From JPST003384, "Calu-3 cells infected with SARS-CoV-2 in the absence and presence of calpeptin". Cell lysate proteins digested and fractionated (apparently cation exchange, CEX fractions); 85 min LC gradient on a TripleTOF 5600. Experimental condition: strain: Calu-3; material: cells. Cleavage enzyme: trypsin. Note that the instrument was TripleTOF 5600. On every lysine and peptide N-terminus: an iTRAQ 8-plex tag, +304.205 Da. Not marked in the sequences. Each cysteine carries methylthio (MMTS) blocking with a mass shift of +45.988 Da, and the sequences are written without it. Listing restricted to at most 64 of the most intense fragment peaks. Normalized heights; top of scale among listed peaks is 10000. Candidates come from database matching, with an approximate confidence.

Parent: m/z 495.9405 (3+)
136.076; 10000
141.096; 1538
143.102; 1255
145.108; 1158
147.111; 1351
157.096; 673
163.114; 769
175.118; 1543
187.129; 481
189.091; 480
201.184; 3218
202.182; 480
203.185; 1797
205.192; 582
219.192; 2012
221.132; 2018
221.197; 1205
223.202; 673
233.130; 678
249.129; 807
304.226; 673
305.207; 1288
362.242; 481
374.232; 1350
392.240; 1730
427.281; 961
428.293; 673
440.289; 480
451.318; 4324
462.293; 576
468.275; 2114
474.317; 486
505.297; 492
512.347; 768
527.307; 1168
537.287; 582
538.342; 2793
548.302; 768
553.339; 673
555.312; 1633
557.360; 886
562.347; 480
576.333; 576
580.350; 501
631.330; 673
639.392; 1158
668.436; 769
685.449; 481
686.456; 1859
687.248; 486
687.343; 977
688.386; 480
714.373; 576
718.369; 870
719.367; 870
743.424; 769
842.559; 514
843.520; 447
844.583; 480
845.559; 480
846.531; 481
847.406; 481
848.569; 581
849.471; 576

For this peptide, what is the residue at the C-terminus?
Lysine (K).

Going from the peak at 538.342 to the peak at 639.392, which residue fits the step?
It works out to 101.050, which fits threonine (T) (residue mass 101.048).

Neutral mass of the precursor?
Mass (neutral) 1484.800 Da, computed as (m/z − 1.00728) × 3.

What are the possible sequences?
SYYETSK
Reliability: very strong
Could also be: nothing close

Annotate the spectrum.
- 451.318: y1
- 538.342: y2
- 639.392: y3
- 392.240: b1
- 555.312: b2
- 718.369: b3
- 847.406: b4
- 537.287: b2-H2O
- 527.307: a2
- 136.076: immonium Y

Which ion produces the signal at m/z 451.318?
The signal at m/z 451.318 corresponds to y1, namely the last residue (K), charge 1+.